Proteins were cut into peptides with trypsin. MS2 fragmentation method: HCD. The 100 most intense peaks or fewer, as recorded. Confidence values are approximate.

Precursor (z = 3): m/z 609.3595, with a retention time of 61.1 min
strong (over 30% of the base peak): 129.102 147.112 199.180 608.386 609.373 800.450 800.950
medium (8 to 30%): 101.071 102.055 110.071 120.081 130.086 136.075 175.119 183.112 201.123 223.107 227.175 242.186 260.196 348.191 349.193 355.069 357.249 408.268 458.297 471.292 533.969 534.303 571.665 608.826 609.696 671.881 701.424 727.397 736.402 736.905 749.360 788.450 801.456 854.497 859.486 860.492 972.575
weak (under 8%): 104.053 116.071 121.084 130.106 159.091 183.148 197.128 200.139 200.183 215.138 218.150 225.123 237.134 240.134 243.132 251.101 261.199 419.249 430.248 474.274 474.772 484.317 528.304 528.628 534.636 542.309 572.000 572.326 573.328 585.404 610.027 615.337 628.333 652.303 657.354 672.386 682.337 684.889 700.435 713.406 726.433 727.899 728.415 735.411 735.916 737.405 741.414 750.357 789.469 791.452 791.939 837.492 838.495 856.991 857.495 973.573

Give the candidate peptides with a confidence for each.
LLKELEQLASKDTPIK (99%)

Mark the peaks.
{"147.112": "y1 +K", "260.196": "y2 +I", "357.249": "y3 +P", "458.297": "y4 +T", "573.328": "y5 +D", "701.424": "y6 +K", "788.450": "y7 +S", "859.486": "y8 +A", "430.248": "y8++", "972.575": "y9 +L", "615.337": "y11++ +EQ", "671.881": "y12++ +L", "736.402": "y13++ +E", "800.450": "y14++ +K", "533.969": "y14+++", "856.991": "y15++ +L", "571.665": "y15+++", "227.175": "b2 +LL", "484.317": "b4 +KE", "726.433": "b6 +LE", "854.497": "b7 +Q", "684.889": "b12++", "735.411": "b13++ +T", "129.102": "y1-H2O", "130.086": "y1-NH3", "242.186": "y2-H2O", "542.309": "y10-NH3++", "727.397": "y13-H2O++", "791.452": "y14-H2O++", "791.939": "y14-NH3++", "199.180": "a2", "215.138": "int. EL-CO", "225.123": "int. EL-H2O", "243.132": "int. EL", "101.071": "Imm-Q", "102.055": "Imm-E", "130.106": "y1-H2O 13C", "200.183": "a2 13C", "261.199": "y2 13C", "534.303": "y14+++ 13C", "534.636": "y14+++ 13C2", "572.000": "y15+++ 13C", "672.386": "y12++ 13C", "727.899": "y13-H2O++ 13C", "735.916": "b13++ 13C", "736.905": "y13++ 13C", "737.405": "y13++ 13C2", "800.950": "y14++ 13C", "801.456": "y14++ 13C2", "857.495": "y15++ 13C", "860.492": "y8 13C", "973.573": "y9 13C"}